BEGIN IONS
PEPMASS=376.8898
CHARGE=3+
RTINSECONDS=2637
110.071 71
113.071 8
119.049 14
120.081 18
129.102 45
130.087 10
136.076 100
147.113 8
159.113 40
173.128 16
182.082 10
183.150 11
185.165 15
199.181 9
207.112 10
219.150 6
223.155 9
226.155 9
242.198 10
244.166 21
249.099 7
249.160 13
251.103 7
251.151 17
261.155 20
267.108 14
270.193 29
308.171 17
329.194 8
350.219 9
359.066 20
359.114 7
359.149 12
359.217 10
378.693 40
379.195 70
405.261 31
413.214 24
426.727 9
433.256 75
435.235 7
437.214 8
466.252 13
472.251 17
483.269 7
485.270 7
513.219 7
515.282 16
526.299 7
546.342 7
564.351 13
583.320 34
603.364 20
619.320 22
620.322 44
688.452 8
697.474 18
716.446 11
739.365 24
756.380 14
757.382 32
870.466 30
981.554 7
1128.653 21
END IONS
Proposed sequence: RIYLGLHEK (0.99)
Modified residues: none | Monoisotopic mass: 1127.6451 Da | Precursor mass error: +2.2 ppm | Matched intensity: 43% | Precursor neutral mass: 1127.648 Da
Identified fragments:
Imm-H: 110.071
y1-H2O+: 129.102
y1-NH3+: 130.087
Imm-Y: 136.076
y1+: 147.113
y3++: 207.112
a2+: 242.198
b2+: 270.193
internal GLH: 308.171
a3+: 405.261
y3+: 413.214
b3+: 433.256
internal GLHE: 437.214
b8-NH3++: 483.269
y4+: 526.299
b4+: 546.342
y5+: 583.320
b5+: 603.364
a6+: 688.452
b6+: 716.446
prec+: 1128.653

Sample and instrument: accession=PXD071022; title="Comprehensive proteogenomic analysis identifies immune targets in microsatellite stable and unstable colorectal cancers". Sample origin: Homo sapiens. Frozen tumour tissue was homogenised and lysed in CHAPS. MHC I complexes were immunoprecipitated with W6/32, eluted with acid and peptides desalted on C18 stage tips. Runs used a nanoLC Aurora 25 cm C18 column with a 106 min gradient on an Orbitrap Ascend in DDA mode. The sample: material: primary tumor tissue (colon); clinical group: gastrointestinal stromal tumor; extract: HLA class I peptides (W6/32 immunoprecipitation). Peptides analyzed as is, no protease digest. Spectra were acquired on Orbitrap Ascend.